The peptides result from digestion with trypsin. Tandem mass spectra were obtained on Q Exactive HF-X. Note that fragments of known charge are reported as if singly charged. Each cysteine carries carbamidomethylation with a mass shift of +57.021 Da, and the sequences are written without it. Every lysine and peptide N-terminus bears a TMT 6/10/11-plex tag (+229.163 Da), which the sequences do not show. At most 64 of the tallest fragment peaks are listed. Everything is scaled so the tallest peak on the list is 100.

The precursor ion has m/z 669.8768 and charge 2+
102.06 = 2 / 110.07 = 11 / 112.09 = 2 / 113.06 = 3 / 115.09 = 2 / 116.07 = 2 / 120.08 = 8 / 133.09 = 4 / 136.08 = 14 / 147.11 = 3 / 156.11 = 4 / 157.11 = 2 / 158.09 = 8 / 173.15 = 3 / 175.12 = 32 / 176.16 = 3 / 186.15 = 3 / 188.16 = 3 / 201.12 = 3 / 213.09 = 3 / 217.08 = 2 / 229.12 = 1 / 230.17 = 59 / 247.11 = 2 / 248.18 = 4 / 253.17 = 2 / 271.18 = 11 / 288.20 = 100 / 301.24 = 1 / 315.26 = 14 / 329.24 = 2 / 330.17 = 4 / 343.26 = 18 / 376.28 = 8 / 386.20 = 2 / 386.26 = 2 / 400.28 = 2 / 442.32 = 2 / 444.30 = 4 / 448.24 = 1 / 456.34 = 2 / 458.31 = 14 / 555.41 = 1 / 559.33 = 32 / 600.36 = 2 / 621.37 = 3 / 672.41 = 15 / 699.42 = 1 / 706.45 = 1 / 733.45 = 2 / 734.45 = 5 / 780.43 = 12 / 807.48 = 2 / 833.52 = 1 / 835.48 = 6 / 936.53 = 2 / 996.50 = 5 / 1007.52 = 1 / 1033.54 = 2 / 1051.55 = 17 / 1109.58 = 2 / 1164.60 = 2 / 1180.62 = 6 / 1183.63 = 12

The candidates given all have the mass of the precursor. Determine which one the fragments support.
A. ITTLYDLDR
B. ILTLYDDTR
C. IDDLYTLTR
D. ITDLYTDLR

D, that is, ITDLYTDLR. Compare the matched b and y ions: 5 for A, 4 for B, 3 for C and 11 for D.

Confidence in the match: near certain
Annotation:
mz,ion
112.09,R-NH3 immonium
136.08,Y immonium
157.11,y1-H2O
158.09,y1-NH3
175.12,y1
201.12,int(DL-CO)
217.08,int(TD)
229.12,int(DL)
230.17,cleaved tag
271.18,y2-NH3
288.20,y2
315.26,a1
330.17,int(TDL)
343.26,b1
386.20,y3-NH3
444.30,b2
559.33,b3
672.41,b4
780.43,y6
807.48,a5
835.48,b5
936.53,b6
996.50,y8
1033.54,b7-H2O
1051.55,b7